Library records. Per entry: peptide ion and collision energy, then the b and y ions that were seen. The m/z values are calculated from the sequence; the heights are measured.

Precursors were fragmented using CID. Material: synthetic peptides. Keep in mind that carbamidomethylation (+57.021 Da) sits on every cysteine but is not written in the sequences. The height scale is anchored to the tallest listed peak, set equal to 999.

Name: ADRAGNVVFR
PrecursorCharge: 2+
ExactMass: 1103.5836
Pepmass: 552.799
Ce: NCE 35
MZ: [175.12,322.19,343.17,421.26,459.77,517.28,520.32,585.27,634.37,684.34,691.39,762.43,783.41,930.48]
intensity: [60,30,60,40,999,20,80,20,30,60,100,180,150,110]
annotation: ["y1","y2","b3","y3","y8^2","y9^2","y4","b6","y5","b7","y6","y7","b8","b9"]

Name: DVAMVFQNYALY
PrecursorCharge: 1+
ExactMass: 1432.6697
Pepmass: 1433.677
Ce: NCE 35
MZ: [516.25,663.32,771.37,791.38,905.42,918.44,1017.50,1068.48,1139.52,1148.54,1219.58,1252.60]
intensity: [10,10,20,30,50,50,10,320,390,20,20,999]
annotation: ["b5","b6","y6","b7","b8","y7","y8","b9","b10","y9","y10","b11"]

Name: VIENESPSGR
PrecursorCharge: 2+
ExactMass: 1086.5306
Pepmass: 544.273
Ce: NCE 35
MZ: [175.12,213.16,232.14,319.17,342.20,373.68,416.23,438.20,456.25,494.74,503.26,585.29,632.30,672.32,746.34,769.37,856.40,875.39,913.43]
intensity: [40,300,20,50,110,20,719,280,80,170,819,360,200,150,440,20,30,999,20]
annotation: ["y1","b2","y2","y3","b3","y7^2","y4","y8^2","b4","y9^2","y5","b5","y6","b6","y7","b7","b8","y8","b9"]

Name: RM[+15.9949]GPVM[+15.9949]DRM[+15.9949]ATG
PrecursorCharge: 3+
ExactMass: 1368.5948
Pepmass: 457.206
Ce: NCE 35
MZ: [177.09,229.61,279.15,352.66,361.17,407.17,410.18,488.23,557.29,561.75,597.26,647.79,666.29,813.32]
intensity: [160,80,120,559,80,280,40,120,200,160,999,559,240,80]
annotation: ["y2","b4^2","b5^2","b6^2","b3","y7^2","b7^2","b8^2","b5","b9^2","b10^2","b11^2","y6","y7"]

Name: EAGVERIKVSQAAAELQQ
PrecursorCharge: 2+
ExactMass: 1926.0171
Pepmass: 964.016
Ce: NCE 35
MZ: [357.18,388.22,517.26,535.30,588.30,599.33,642.32,643.36,659.34,670.37,705.89,721.41,730.37,755.40,770.41,785.93,826.95,835.47,858.43,863.98,883.50,890.98,899.49,945.46,982.57,1044.53,1069.60,1172.63,1197.66,1268.70,1285.71,1339.73,1410.77,1441.81,1539.81,1652.90]
intensity: [29,29,43,29,29,57,86,29,43,29,57,57,57,157,143,71,143,71,243,71,228,999,457,271,185,29,143,43,114,143,14,171,114,29,128,86]
annotation: ["b4","y3","y4","b10^2","y5","b11^2","b6","y12^2","y6","b13^2","b14^2","y13^2","y7","b7","b15^2","y14^2","b16^2","y15^2","y8","y16^2","b8","b17^2","y17^2","y9","b9","y10","b10","y11","b11","b12","y12","b13","b14","y13","b15","b16"]

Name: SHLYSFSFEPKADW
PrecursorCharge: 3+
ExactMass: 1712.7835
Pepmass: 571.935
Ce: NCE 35
MZ: [205.10,225.10,251.13,308.66,320.12,338.18,368.18,373.18,391.16,411.69,446.71,485.23,490.23,501.25,519.26,549.75,563.76,588.28,598.27,607.28,616.31,662.32,688.81,697.84,735.35,745.35,755.35,813.88,822.38,892.42,969.45,979.45,1098.49]
intensity: [130,10,20,90,30,10,70,30,10,60,140,130,130,60,50,569,20,20,70,20,649,30,30,110,120,210,999,20,160,60,50,20,30]
annotation: ["y1","b2","b4^2","y5^2","y2","b3","b6^2","y6^2","y3","b7^2","y7^2","b8^2","y8^2","b4","y4","b9^2","y9^2","b5","b10^2","y10^2","y5","b11^2","y11^2","b12^2","b6","y6","b13^2","y13^2","b7","y7","b8","y8","b9"]

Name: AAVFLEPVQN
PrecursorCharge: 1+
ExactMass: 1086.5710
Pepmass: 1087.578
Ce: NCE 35
MZ: [457.24,502.30,586.28,631.34,699.37,728.40,827.47,846.44,945.50,955.52]
intensity: [999,40,170,350,100,50,420,110,40,989]
annotation: ["y4","b5","y5","b6","y6","b7","b8","y7","y8","b9"]

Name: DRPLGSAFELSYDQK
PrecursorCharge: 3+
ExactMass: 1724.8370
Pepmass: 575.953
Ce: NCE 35
MZ: [272.14,275.17,277.13,349.19,369.19,377.19,390.20,422.72,441.71,482.27,487.24,515.25,539.29,543.78,550.77,553.26,587.30,626.33,640.29,668.83,679.34,697.36,726.34,727.86,753.38,790.37,844.43,882.42,973.47,1029.49]
intensity: [20,40,20,40,20,40,130,200,40,40,400,170,60,999,40,370,330,20,519,100,20,230,120,20,260,180,80,80,100,30]
annotation: ["b2","y2","y4^2","b7^2","b3","y6^2","y3","b8^2","y7^2","b4","b9^2","y8^2","b5","b10^2","y9^2","y4","b11^2","b6","y5","b12^2","y12^2","b7","b13^2","y13^2","y6","b14^2","b8","y7","b9","y8"]

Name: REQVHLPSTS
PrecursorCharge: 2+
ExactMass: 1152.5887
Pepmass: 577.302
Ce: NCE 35
MZ: [207.10,286.15,294.13,325.67,382.21,391.18,414.21,430.74,474.26,504.27,513.28,524.78,641.33,650.34,763.42]
intensity: [30,40,20,40,80,440,20,80,120,140,70,100,40,200,999]
annotation: ["y2","b2","y3","b5^2","b6^2","y4","b3","b7^2","b8^2","y5","b4","b9^2","y6","b5","b6"]

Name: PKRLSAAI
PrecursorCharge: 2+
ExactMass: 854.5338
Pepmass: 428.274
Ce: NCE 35
MZ: [132.10,203.14,226.15,274.18,327.21,361.21,362.73,379.75,382.26,474.29,495.34,582.37,630.39,653.41,724.45,758.49]
intensity: [50,70,30,10,90,20,999,40,50,20,20,40,110,140,150,30]
annotation: ["y1","y2","b2","y3","b6^2","y4","b7^2","y7^2","b3","y5","b4","b5","y6","b6","b7","y7"]

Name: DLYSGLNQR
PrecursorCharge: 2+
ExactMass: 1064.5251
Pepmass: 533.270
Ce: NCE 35
MZ: [175.12,229.12,303.18,392.18,417.22,419.21,475.76,479.21,587.33,649.32,674.36,763.36,837.42,891.42]
intensity: [20,220,60,340,350,989,20,260,430,250,999,70,619,40]
annotation: ["y1","b2","y2","b3","y3","y7^2","y8^2","b4","y5","b6","y6","b7","y7","b8"]

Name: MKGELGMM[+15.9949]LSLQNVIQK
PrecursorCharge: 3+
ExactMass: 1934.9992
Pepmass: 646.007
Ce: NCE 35
MZ: [244.17,260.14,275.17,301.19,365.22,388.26,421.76,446.21,447.70,465.27,487.32,504.24,521.82,547.76,559.29,595.33,601.37,604.30,616.31,660.85,668.33,689.37,725.35,729.43,747.35,774.88,810.43,831.42,838.94,842.51,894.39,895.45,902.99,929.54,1007.47,1042.63,1094.50]
intensity: [16,32,97,32,48,258,81,48,32,113,145,290,97,193,81,145,419,258,48,32,145,64,81,564,16,290,64,210,81,242,113,999,64,483,81,48,64]
annotation: ["y4^2","b2","y2","y5^2","y6^2","y3","y7^2","b4","b8^2","y8^2","y4","b9^2","y9^2","b10^2","b5","y10^2","y5","b11^2","b6","y11^2","b12^2","y12^2","b13^2","y6","b7","b14^2","y14^2","b15^2","y15^2","y7","b8","b16^2","y16^2","y8","b9","y9","b10"]